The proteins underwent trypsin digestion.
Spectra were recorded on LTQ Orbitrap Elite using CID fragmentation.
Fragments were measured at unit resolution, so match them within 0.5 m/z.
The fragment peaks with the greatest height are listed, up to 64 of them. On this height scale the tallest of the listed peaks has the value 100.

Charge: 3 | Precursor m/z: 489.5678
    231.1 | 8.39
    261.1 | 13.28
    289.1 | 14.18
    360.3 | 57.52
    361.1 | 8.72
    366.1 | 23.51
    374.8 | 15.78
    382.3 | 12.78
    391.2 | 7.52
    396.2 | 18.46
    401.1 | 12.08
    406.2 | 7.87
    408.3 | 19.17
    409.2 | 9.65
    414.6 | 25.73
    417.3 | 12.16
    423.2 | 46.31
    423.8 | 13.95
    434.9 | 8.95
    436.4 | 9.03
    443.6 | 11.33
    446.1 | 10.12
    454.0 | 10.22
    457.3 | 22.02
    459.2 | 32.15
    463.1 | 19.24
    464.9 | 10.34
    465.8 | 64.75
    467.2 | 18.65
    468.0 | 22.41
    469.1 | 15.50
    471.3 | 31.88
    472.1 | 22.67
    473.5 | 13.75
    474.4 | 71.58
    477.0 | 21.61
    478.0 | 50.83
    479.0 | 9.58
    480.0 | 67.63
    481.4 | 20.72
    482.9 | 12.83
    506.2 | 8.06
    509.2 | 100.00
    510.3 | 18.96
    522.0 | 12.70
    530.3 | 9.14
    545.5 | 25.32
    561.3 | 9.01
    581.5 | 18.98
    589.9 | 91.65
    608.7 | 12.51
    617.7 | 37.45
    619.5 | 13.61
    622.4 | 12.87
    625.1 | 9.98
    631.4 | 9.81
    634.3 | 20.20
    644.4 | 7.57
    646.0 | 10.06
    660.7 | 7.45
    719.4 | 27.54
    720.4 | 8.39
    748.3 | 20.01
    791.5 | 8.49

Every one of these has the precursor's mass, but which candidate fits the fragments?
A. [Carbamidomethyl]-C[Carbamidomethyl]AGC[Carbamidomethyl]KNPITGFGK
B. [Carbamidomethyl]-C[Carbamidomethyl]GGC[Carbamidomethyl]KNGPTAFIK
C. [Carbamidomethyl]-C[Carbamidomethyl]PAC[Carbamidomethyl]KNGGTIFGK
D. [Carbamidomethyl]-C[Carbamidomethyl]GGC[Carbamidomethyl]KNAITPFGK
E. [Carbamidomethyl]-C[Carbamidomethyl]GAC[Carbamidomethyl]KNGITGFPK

Which one? A, [Carbamidomethyl]-C[Carbamidomethyl]AGC[Carbamidomethyl]KNPITGFGK.

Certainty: good, 85%
Explained peaks:
261.1	a(2)
289.1	b(2)
360.3	y(7) 2+
374.8	b(6) 2+ or y(10) 3+
391.2	y(4)-NH3
408.3	y(4) or y(8)-H2O 2+
417.3	y(8) 2+ or y(12) 3+
423.2	b(7) 2+
480.0	b(8) 2+
481.4	y(9) 2+
506.2	b(4)
509.2	y(5)
510.3	y(5) M+1
530.3	b(9) 2+
561.3	y(10) 2+
589.9	y(11) 2+
622.4	y(6)
634.3	b(5)
660.7	b(12) 2+
719.4	y(7)
720.4	y(7) M+1
748.3	b(6)